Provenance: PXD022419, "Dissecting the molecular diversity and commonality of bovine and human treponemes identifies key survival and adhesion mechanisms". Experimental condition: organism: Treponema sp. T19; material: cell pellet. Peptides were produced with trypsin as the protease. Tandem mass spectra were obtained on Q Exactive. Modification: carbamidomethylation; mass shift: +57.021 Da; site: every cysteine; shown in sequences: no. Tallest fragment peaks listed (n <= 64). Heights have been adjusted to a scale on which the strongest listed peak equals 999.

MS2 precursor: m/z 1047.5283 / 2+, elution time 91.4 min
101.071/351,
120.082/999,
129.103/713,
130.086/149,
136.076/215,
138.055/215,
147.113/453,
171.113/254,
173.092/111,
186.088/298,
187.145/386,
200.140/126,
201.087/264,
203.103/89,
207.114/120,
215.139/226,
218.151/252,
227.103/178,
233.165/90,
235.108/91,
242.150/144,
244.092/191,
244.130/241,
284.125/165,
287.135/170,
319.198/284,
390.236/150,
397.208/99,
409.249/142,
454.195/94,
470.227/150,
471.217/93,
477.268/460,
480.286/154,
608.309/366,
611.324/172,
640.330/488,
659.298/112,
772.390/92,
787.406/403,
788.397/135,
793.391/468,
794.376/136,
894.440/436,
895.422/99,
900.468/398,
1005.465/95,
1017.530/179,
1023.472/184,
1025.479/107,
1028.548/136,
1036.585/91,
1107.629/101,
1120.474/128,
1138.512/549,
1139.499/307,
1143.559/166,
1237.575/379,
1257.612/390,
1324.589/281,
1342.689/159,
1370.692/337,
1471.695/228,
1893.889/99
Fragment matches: 101.07 [Q immonium]; 129.10 [y1-H2O+]; 130.09 [y1-NH3+]; 136.08 [Y immonium]; 147.11 [y1+]; 187.15 [a2+]; 215.14 [b2+]; 409.25 [y3+]; 480.29 [y4+]; 611.32 [y5+]; 1036.59 [y9+]; 1107.63 [y10+]
Best candidate: TLGQQDSEQALQAIMAYVK
Certainty: leaning, 80%
Other candidates: none in contention
Neutral mass: 2093.042 Da